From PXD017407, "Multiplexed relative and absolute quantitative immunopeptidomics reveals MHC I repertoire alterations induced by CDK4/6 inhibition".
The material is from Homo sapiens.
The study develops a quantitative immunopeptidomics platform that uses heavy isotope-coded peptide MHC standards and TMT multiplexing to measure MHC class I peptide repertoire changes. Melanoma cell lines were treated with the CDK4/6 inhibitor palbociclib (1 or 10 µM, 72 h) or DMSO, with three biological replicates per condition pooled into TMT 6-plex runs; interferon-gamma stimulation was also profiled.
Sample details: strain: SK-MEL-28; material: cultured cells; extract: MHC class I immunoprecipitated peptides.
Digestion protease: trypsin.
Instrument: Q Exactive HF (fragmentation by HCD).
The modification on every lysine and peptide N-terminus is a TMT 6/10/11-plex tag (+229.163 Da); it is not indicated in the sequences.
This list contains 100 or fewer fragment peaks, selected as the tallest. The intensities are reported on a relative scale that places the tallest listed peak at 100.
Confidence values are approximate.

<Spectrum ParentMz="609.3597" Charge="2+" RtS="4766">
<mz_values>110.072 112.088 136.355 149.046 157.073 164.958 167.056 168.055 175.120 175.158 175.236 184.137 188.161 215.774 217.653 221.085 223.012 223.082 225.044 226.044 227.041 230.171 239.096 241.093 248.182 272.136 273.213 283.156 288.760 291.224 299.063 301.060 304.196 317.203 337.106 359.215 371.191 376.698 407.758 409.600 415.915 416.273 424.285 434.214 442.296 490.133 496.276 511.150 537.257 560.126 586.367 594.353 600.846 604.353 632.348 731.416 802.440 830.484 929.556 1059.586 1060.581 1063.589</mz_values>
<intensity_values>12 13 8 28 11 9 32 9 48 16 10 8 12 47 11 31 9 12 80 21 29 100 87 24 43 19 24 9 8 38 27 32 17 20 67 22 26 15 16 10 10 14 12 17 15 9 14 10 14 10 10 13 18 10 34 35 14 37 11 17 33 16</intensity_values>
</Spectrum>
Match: SVSEVVVNR
Chance of being right: 99%
Mods: only the fixed ones | Molecular formula: C49[13C]4H93N14[15N]O17 | Backbone bonds with an ion: 7 of 8 | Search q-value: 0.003 | Source protein: DNA-directed RNA polymerase, mitochondrial (POLRMT, O00411) | Organism: Homo sapiens | Precursor neutral mass: 1216.705 Da
Peaks accounted for:
  112.09 Imm-R-NH3
  175.12 y1
  230.17 whole tag
  272.14 y2-NH3
  317.20 b1
  416.27 b2
  586.37 y5
  600.85 parent-NH3^2
  604.35 a4
  632.35 b4
  731.42 b5
  802.44 y7
  830.48 b6
  929.56 b7